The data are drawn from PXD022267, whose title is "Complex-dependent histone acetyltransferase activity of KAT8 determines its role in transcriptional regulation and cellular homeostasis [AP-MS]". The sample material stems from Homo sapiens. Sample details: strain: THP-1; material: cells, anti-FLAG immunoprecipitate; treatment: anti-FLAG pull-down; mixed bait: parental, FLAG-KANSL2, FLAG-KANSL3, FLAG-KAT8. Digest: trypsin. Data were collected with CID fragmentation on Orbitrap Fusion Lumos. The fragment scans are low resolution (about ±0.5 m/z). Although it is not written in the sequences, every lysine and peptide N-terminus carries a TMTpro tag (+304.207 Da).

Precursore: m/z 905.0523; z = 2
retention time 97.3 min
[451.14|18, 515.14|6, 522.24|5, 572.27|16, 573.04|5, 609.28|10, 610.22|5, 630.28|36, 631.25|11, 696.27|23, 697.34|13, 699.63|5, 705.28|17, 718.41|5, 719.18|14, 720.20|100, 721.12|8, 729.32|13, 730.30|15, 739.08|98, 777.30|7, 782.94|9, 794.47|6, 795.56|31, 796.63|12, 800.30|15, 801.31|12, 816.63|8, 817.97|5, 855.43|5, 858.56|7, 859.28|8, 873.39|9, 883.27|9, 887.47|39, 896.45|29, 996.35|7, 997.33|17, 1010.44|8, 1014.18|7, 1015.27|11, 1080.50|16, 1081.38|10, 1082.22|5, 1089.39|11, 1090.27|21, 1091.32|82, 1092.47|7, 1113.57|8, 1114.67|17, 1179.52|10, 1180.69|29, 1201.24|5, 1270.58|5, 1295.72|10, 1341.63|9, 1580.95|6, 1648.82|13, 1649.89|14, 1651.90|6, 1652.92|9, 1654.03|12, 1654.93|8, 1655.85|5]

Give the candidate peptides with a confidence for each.
PLDVATIVSSAK - 99%

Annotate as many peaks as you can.
y1+ 451.14
b2+ 515.14
y2+ 522.24
y3+ 609.28
y3+ isotope 610.22
b3+ 630.28
b3+ isotope 631.25
y4+ 696.27
y4+ isotope 697.34
b4+ 729.32
y5-H2O+ 777.30
y5+ 795.56
y5+ isotope 796.63
b5+ 800.30
a6+ 873.39
b7-H2O+ 996.35
y8+ 1080.50
y8+ isotope 1081.38
b8+ 1113.57
y9+ 1179.52
b10-NH3+ 1270.58

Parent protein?
Transketolase-like protein 1 (TKTL1, P51854), residues 513 to 524.

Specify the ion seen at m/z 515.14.
At m/z 515.14 the ion is b2+, which denotes the first 2 residues (PL), charge 1+.

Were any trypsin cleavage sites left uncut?
Zero missed sites.